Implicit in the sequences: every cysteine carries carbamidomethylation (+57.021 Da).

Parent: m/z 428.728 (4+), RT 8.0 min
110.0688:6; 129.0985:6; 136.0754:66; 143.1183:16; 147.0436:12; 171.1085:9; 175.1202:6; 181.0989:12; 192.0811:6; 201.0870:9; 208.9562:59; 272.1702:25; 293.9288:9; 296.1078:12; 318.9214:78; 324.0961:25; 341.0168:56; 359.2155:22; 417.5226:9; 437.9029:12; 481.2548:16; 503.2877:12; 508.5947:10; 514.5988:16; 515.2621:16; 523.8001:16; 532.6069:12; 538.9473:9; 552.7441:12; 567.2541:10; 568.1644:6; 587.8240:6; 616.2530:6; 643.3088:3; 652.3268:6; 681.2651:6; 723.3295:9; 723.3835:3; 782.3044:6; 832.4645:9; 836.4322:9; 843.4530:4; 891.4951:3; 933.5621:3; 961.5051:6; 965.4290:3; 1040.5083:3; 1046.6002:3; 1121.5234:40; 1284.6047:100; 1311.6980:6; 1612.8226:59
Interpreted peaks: 175.1202 -> y1 +R, 272.1702 -> y2 +P, 515.2621 -> y4 +NE, 652.3268 -> y5 +H, 836.4322 -> y7 +LA, 1046.6002 -> y9 +PL, 523.8001 -> y9^2, 587.8240 -> y10^2 +Q, 514.5988 -> y13^3 +ETH, 1612.8226 -> y14 +A, 1311.6980 -> b12, 437.9029 -> b12^3, 143.1183 -> a2, 110.0688 -> imm H
Candidates, best first:
- VAETHQPLLAHNEPR, very high
Molecular formula: C74H118N24O23; Theoretical neutral mass: 1710.8802 Da; Intensity explained: 23%; Cleavages seen: 10 of 14; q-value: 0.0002; Neutral mass: 1710.883 Da

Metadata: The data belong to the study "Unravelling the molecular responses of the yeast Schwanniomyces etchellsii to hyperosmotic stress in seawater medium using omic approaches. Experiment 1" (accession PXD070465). The sample: organism: Schwanniomyces etchellsii; strain: CECT 11406; material: yeast cells. For digestion, trypsin was used. Acquisition was done on TripleTOF 6600+.